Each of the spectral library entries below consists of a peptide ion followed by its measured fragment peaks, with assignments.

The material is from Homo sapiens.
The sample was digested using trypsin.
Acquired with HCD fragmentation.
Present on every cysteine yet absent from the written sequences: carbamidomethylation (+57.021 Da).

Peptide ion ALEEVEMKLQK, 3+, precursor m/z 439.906
  110.851=31
  129.102=258 y1-H2O
  130.086=57 y1-NH3
  147.112=130 y1
  157.133=1000 a2
  183.111=48
  185.128=198 b2
  195.075=59
  201.122=107 internal EV-CO
  211.106=32 internal EV-H2O
  213.087=28
  215.138=57 internal LE-CO
  228.921=29
  229.118=132 internal EV
  231.096=118 internal EE-CO
  239.149=30
  241.080=217 internal EE-H2O
  242.149=32 internal LQ
  243.133=54 internal LE
  257.158=46 y2-H2O
  258.143=48 y2-NH3
  259.091=206 internal EE
  275.170=39 y2
  312.154=58
  340.150=105
  345.844=30
  356.532=31
  388.253=125 y3
  438.254=58 y7++
  469.192=65
  484.256=49
  493.768=55 y8-H2O++
  516.349=71 y4
  558.289=256 y9-H2O++
  567.295=60 y9++
  647.390=259 y5
  657.486=36
  758.421=50 y6-H2O
  759.412=40 y6-NH3
  776.433=298 y6
How sure: very high

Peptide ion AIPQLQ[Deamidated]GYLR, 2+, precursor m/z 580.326
  113.357=49
  115.087=121
  120.081=47
  122.081=76
  157.134=285 a2
  175.119=165 y1
  184.976=58
  185.164=60
  198.123=68 internal PQ-CO
  213.992=40
  226.119=600 internal PQ
  253.105=49
  253.140=231
  269.980=39
  270.975=36
  271.178=41 y2-NH3
  284.008=168
  286.009=39
  287.007=55
  313.024=39
  339.202=109 internal IPQ
  350.982=479
  355.070=58
  356.069=128
  357.069=156
  359.028=43
  402.977=47
  430.737=48
  453.004=42
  464.960=56
  479.755=241 y8-NH3++
  488.268=394 y8++
  508.289=448 y4
  637.329=405 y5
  750.415=1000 y6
  841.187=38
  860.462=44
  861.447=147 y7-NH3
  878.477=171 y7
  975.525=264 y8
How sure: very high

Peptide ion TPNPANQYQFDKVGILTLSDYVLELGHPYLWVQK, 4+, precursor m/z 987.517
  110.072=124 imm H
  129.103=465 y1-H2O
  136.076=408 imm Y
  147.114=134 y1
  199.109=633 b2
  212.104=312 internal PN
  226.121=106
  257.163=249 y2-H2O
  258.146=352 y2-NH3
  275.173=286 y2
  374.244=130 y3
  465.203=120 internal SDYV
  481.242=120 b5
  560.322=456 y4
  595.290=129 b6
  659.358=108 internal PYLWV
  673.407=235 y5
  702.328=114 internal PANQYQ
  705.335=126 b7-H2O
  723.349=122 b7
  836.482=106 y6
  853.439=122
  886.407=104 b8
  933.528=1000 y7
  964.414=110
  974.508=281
  997.436=110 b9-NH3
  1014.484=118 b9
  1070.592=230 y8
  1081.070=129 y18++
  1081.574=288 y18++ 13C
  1127.605=758 y9
  1138.122=264
  1240.695=226 y10
  1241.683=124
  1276.555=98 b11
  1369.724=113 y11
  1370.719=142 y11 13C
  1483.842=260
  2449.502=92
How sure: very high

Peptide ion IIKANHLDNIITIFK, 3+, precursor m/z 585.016
  110.071=73 imm H
  120.081=205 imm F
  129.102=603 y1-H2O
  130.086=185 y1-NH3
  147.113=267 y1
  199.180=1000 a2
  215.139=93 internal IT
  227.175=138 b2
  276.170=143 y2-H2O
  294.181=616 y2
  310.212=76
  323.146=96 internal ANH
  325.210=74
  343.161=92 internal LDN
  407.266=144 y3
  451.241=132 internal KANH
  453.741=97
  508.313=318 y4
  510.283=174 b9++
  539.282=103
  551.803=163
  552.824=90
  560.808=103
  564.324=168
  566.826=95 b10++
  607.350=86 y10++
  608.344=79
  621.396=231 y5
  664.882=80 b12-H2O++
  677.408=178 b6
  679.346=116
  755.424=87 y13-NH3++
  763.937=224 y13++
  764.438=237 y13++ 13C
  848.522=98 y7
  906.479=129
  963.549=238 y8
  1019.563=130 b9
  1076.631=138 y9
  1102.597=85
How sure: very high

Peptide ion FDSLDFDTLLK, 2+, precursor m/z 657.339
  110.072=113
  120.081=1000 imm F
  129.103=362 y1-H2O
  130.087=107 y1-NH3
  136.076=157
  147.113=167 y1
  157.134=109
  169.134=110
  173.129=135 internal SL-CO
  175.120=118
  187.145=96
  201.124=117 internal SL
  217.099=238
  217.138=85
  235.109=307 a2
  263.104=345 b2
  265.120=98
  276.170=51
  284.011=51
  313.189=91
  332.124=122 b3-H2O
  350.136=177 b3
  417.216=88
  421.258=92
  474.329=113 y4
  520.952=84
  551.333=126
  632.406=89
  649.354=257
  703.436=157
  736.435=159
  780.932=98
  825.427=119
  831.496=112
  851.455=501 y7
  854.467=220
  964.535=125 y8
  978.568=127
  1051.571=332 y9
  1166.591=132 y10
How sure: very high